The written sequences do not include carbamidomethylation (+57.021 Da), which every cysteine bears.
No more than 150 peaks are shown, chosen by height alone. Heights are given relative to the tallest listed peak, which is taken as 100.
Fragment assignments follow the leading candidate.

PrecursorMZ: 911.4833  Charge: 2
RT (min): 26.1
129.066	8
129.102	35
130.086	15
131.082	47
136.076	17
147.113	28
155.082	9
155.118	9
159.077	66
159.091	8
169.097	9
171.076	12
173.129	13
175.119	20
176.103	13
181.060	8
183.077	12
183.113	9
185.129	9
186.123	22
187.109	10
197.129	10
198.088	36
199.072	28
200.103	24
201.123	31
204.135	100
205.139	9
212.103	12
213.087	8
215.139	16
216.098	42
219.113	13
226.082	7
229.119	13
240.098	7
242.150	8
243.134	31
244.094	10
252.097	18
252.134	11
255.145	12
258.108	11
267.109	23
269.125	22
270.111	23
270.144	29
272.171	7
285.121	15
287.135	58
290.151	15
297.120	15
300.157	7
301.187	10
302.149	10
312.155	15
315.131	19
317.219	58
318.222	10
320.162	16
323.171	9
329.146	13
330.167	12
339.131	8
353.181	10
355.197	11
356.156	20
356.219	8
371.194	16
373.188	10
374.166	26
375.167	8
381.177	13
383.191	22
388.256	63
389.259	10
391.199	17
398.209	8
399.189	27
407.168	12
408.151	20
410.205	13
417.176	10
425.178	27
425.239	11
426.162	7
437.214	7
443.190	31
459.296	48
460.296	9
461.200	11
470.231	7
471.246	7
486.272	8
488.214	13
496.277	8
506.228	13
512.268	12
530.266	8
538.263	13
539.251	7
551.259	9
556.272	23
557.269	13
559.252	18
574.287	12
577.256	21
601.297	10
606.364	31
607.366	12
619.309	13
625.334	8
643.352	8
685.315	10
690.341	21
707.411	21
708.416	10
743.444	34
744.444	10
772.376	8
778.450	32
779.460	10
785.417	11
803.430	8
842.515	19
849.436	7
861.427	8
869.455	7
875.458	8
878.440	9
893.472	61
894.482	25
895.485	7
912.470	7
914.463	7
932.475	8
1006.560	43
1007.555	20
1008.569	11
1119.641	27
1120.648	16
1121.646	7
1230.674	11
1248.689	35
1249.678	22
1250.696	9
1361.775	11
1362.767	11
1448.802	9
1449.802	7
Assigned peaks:
147.113: y1 +K
204.135: y2 +G
317.219: y3 +L
388.256: y4 +A
459.296: y5 +A
606.364: y6 +F
707.411: y7 +T
778.450: y8 +A
893.472: y9 +D
1006.560: y10 +L
1119.641: y11 +L
1248.689: y12 +E
1361.775: y13 +I
1448.802: y14 +S
159.077: b2 +SA
287.135: b3 +Q
374.166: b4 +S
461.200: b5 +S
574.287: b6 +I
129.102: y1-H2O
130.086: y1-NH3
186.123: y2-H2O
187.109: y2-NH3
875.458: y9-H2O
1230.674: y12-H2O
269.125: b3-H2O
270.111: b3-NH3
356.156: b4-H2O
443.190: b5-H2O
556.272: b6-H2O
685.315: b7-H2O
131.082: a2
173.129: internal SI-CO
183.113: internal SI-H2O
185.129: internal AL
198.088: internal QS-H2O
200.103: internal AQ
201.123: internal SI
215.139: internal IE-CO
216.098: internal QS
219.113: internal FA
229.119: internal LD
242.150: internal ALG
243.134: internal IE
290.151: internal FAA
300.157: internal LDA
302.149: internal ATF-H2O
312.155: internal SIE-H2O
320.162: internal ATF
330.167: internal SIE
356.219: internal IEL
391.199: internal ATFA
471.246: internal ELLD
205.139: y2 isotope
318.222: y3 isotope
375.167: b4 isotope
389.259: y4 isotope
460.296: y5 isotope
607.366: y6 isotope
708.416: y7 isotope
779.460: y8 isotope
894.482: y9 isotope
895.485: y9 2nd isotope
1007.555: y10 isotope
1120.648: y11 isotope
1121.646: y11 2nd isotope
1362.767: y13 isotope
1449.802: y14 isotope
Interpretation: SAQSSIELLDATFAALGK (prob. 99%)
Elemental formula: C80H132N20O28; Explained intensity: 60%; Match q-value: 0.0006; Residues the ladder does not order: S1-A2

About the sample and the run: Proteolysis was carried out with trypsin. Instrument used: Q Exactive. Fragmentation used: HCD.